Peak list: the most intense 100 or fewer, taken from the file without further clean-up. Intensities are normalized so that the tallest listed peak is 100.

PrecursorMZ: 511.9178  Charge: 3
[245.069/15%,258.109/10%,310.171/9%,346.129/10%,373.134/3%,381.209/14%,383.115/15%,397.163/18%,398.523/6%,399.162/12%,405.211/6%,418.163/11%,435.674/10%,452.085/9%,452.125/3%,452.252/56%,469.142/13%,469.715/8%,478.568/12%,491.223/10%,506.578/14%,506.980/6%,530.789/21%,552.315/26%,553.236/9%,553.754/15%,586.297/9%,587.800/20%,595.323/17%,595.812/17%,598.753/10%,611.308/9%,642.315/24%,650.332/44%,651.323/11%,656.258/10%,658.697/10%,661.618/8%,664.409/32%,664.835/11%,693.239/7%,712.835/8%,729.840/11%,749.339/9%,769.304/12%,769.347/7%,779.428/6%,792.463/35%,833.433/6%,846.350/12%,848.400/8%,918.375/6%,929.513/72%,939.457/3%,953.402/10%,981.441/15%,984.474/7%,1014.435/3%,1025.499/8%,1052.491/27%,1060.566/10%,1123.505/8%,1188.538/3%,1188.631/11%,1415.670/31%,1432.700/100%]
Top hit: TN(+0.98)EQMHQLVAAYK (prob. 95%)
Modifications: deamidation on N2 | Share of listed intensity explained: 47% | Cleavages seen: 9 of 12 | Source protein: Annexin A6 (ANXA6, P08133) | Protein positions: 123-135 | Organism: Homo sapiens
Interpreted peaks:
310.171: y2
381.209: y3
452.252: y4
664.409: y6
792.463: y7
929.513: y8
1060.566: y9
530.789: y9(2+)
1188.631: y10
1432.700: y12
346.129: b3
435.674: b7(2+)
586.297: y10-NH3(2+)
650.332: y11-H2O(2+)
1415.670: y12-NH3
258.109: int EQ
373.134: int N(+0.98)EQ

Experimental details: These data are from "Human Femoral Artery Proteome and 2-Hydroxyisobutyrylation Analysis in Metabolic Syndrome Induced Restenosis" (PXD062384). Biological source: Homo sapiens. Digestion of the proteins employed trypsin. The instrument in this experiment was timsTOF Pro. Fragment m/z values are singly charged equivalents where a charge could be assigned, and as recorded otherwise.